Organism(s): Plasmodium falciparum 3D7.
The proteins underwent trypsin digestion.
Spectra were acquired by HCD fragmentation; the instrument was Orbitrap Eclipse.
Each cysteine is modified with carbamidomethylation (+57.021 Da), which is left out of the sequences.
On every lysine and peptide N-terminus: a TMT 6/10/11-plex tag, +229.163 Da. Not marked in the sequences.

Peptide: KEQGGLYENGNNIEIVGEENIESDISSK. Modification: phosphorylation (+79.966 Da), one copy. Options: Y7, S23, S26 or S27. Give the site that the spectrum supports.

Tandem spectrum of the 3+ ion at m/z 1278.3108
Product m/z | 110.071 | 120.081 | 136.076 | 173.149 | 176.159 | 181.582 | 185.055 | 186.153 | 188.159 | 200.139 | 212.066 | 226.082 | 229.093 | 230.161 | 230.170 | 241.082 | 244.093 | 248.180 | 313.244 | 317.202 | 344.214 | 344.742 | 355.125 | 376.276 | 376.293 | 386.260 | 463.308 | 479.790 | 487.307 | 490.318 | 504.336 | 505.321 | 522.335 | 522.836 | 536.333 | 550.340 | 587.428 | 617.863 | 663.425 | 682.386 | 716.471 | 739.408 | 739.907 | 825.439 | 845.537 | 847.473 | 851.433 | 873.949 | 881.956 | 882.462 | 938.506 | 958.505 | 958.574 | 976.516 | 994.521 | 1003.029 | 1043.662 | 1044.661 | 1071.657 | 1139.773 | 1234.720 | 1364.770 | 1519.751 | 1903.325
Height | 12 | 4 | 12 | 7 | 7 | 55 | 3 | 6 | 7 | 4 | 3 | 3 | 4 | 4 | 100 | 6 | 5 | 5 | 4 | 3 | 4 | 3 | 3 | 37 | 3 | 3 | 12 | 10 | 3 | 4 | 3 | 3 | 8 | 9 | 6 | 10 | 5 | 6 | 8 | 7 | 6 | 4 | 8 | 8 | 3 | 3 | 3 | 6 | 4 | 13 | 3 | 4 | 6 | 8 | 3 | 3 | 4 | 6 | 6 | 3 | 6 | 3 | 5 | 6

The site of modification is S23; the peptide is KEQGGLYENGNNIEIVGEENIES[+79.9663]DISSK. Agreement with y3 at 550.340 and y4 at 663.425 is found for S23 but not for S26. The evidence from y2 at 463.308, y3 at 550.340 and y4 at 663.425 fits S23 and not S27. Putting the modification on S23 matches b7++ at 617.863, b8++ at 682.386 and b7 at 1234.720; putting it on Y7 does not.

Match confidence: 99%
Matched peaks:
136.076 → imm Y
230.170 → intact tag
376.276 → y1
463.308 → y2
479.790 → b5++
536.333 → b6++
550.340 → y3
587.428 → b1
617.863 → b7++
663.425 → y4
682.386 → b8++
716.471 → b2
739.408 → b9++
739.907 → b9++ 13C
847.473 → y6-H3PO4
881.956 → b12++
938.506 → b13++
958.574 → b5
976.516 → y7-H3PO4
1003.029 → b14++
1043.662 → a6
1044.661 → a6 13C
1071.657 → b6
1234.720 → b7